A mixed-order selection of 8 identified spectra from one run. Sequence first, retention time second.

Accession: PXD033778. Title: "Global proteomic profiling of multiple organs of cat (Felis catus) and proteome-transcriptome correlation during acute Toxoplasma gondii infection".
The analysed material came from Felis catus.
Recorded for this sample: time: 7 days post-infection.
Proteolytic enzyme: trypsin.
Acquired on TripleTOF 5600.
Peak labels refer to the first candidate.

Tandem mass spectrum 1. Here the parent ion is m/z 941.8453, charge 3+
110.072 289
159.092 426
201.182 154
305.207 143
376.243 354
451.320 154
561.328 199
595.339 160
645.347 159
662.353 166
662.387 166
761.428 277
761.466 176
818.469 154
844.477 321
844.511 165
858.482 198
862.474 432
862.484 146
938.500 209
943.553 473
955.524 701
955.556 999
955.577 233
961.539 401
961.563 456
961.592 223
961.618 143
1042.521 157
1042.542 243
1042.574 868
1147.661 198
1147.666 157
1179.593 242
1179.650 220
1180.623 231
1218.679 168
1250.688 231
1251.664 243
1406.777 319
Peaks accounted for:
1042.574  y9
955.524  y8
943.553  b7-H2O
961.563  b7
159.092  immonium W
376.243  b1
844.477  b6-H2O
1406.777  y13
110.072  immonium H
761.428  y6
1250.688  y11
1179.650  y10
938.500  y8-NH3
561.328  b3
1147.661  b8
858.482  y7
1218.679  b9
662.387  b4
645.347  b4-NH3
862.484  b6
Assignment: [iTRAQ8plex]-AGQTVTVWAAGAGVAHSPPSTLVWR (0.99)
Retention time: 41.8 min

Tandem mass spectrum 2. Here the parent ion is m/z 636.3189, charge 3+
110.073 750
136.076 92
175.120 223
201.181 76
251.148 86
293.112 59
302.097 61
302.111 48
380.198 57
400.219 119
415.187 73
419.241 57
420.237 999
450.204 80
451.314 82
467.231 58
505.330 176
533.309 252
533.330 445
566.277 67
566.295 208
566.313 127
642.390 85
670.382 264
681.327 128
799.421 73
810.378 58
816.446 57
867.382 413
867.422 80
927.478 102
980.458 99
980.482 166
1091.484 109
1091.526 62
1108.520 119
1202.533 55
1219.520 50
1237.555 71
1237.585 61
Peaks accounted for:
420.237  b1
110.073  immonium H
533.330  b2
867.382  y7
670.382  b3
175.120  y1
566.295  y4
505.330  a2
681.327  y5
400.219  b4++
1108.520  y9
1091.484  y9-NH3
927.478  b5
980.458  y8
136.076  immonium Y
251.148  internal LH
642.390  a3
450.204  y3-NH3
799.421  b4
1237.555  y10
302.097  internal GED
293.112  internal YE
810.378  y6
467.231  y3
Assignment: [iTRAQ8plex]-DLHEQLGEDVYER (0.99)
Retention time: 27.1 min

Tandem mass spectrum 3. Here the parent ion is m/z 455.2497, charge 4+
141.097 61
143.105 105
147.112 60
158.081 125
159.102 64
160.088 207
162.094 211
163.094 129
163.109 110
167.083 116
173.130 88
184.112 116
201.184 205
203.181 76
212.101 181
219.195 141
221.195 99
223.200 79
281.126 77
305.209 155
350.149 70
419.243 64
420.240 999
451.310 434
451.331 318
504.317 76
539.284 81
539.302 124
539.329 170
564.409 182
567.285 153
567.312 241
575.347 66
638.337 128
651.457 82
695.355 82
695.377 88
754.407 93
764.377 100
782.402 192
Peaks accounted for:
420.240  b1
451.310  y1
567.312  b2
782.402  b5
564.409  y2
638.337  b3
764.377  b5-H2O
754.407  a5
695.377  b4
Assignment: [iTRAQ8plex]-DFAGSPNSSSLK[iTRAQ8plex] (0.99)
Retention time: 24.8 min

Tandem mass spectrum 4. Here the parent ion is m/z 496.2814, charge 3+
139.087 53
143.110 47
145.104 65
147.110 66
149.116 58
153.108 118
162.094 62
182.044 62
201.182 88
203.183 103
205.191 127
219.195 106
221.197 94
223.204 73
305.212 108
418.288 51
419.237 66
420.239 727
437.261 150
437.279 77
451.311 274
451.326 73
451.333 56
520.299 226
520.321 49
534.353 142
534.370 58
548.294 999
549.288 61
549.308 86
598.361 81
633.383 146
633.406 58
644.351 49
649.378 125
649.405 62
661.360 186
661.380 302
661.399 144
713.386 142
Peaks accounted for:
548.294  b2
420.239  b1
661.380  b3
451.311  y1
520.299  a2
633.383  a3
713.386  y3
534.353  y2-CH4SO
649.378  y3-CH4SO
305.212  whole tag
598.361  y2
644.351  b3-NH3
Assignment: [iTRAQ8plex]-DQLIDM[Oxidation]K[iTRAQ8plex] (0.99)
Retention time: 25.1 min

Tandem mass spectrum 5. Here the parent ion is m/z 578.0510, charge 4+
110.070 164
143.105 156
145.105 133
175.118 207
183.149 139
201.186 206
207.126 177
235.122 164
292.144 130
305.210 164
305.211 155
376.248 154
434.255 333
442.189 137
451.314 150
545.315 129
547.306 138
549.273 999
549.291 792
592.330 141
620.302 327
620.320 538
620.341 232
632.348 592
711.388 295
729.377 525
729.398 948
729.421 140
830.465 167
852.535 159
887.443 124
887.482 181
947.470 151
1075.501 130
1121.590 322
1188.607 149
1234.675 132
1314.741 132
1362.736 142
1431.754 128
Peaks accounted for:
729.398  y6
549.291  b2
632.348  y5
620.320  b3
434.255  b1
1121.590  b8
711.388  y6-H2O
175.118  y1
887.482  b6
207.126  internal PH-CO
830.465  b5
235.122  internal PH
110.070  immonium H
305.211  whole tag
947.470  y8
1188.607  y10
1362.736  b10
592.330  a3
1234.675  b9
1075.501  y9
1431.754  b11-H2O
Assignment: [iTRAQ8plex]-EDAPIGPHLQSMPSEQIR (0.99)
Retention time: 29.6 min

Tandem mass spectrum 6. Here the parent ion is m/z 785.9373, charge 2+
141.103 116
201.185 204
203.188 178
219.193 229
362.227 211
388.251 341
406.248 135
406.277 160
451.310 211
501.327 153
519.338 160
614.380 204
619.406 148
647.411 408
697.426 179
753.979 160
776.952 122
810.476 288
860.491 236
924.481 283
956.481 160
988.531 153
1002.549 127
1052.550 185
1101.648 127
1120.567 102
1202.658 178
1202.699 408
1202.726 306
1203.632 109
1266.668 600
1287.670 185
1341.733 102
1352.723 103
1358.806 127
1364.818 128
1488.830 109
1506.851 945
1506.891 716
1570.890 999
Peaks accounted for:
647.411  b3
810.476  b4
924.481  y4
451.310  y1
614.380  y2
1052.550  y5
519.338  b2
501.327  b2-H2O
619.406  a3
776.952  prec-H2O++
1120.567  b6
Assignment: [iTRAQ8plex]-TIQYM[Oxidation]YK[iTRAQ8plex] (0.99)
Retention time: 24.9 min

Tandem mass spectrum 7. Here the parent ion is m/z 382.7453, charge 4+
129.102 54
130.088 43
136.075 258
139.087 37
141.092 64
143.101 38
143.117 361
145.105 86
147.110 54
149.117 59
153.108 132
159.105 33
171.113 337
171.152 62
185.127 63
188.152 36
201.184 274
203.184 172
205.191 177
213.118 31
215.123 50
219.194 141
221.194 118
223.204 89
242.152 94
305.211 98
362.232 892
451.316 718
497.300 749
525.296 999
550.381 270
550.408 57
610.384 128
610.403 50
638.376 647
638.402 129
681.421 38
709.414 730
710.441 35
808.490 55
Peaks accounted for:
525.296  b2
362.232  b1
497.300  a2
709.414  b4
451.316  y1
638.376  b3
143.117  internal AV-CO
171.113  internal AV
550.381  y2
136.075  immonium Y
610.384  a3
305.211  whole tag
185.127  internal LA
808.490  b5
681.421  a4
Assignment: [iTRAQ8plex]-GYLAVAVVK[iTRAQ8plex] (0.99)
Retention time: 33.3 min

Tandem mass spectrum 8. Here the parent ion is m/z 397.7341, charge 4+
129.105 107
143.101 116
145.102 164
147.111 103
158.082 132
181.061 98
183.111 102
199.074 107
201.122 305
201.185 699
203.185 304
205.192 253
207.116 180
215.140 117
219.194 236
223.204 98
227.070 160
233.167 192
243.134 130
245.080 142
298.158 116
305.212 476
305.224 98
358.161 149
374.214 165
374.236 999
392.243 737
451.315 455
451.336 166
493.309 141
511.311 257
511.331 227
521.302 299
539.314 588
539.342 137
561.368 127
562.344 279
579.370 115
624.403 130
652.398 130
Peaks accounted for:
392.243  b1
539.314  b2
305.212  whole tag
451.315  y1
521.302  b2-H2O
562.344  y2-NH3
511.311  a2
358.161  internal LED
652.398  b3
624.403  a3
561.368  y2-H2O
579.370  y2
Assignment: [iTRAQ8plex]-SFLEDIQK[iTRAQ8plex] (0.99)
Retention time: 34.3 min